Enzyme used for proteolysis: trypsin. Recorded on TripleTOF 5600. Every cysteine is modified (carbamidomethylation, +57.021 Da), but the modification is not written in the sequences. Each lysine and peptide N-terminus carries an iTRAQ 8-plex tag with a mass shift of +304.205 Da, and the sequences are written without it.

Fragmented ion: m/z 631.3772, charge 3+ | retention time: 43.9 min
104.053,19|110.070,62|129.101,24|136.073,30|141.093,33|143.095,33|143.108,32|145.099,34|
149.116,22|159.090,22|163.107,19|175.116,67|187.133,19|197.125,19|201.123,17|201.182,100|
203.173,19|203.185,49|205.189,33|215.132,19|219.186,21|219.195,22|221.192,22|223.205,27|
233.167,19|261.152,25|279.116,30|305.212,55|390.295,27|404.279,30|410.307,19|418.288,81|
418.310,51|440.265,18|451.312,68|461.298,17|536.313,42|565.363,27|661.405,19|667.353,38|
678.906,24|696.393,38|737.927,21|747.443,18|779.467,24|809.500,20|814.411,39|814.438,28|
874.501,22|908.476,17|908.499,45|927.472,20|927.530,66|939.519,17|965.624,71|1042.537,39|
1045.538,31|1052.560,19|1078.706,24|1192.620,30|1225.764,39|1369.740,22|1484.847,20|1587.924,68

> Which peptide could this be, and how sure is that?
* LKDIFMFITR (confident, 99%)

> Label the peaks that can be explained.
175.116 = y1; 536.313 = y4; 667.353 = y5; 814.438 = y6; 927.530 = y7; 1042.537 = y8; 737.927 = y9²⁺; 965.624 = b3; 1078.706 = b4; 1225.764 = b5; 678.906 = b6²⁺; 390.295 = a1; 104.053 = imm. M; 305.212 = cleaved tag

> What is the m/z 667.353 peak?
m/z 667.353 corresponds to y5, i.e. the last 5 residues (MFITR), charge 1+.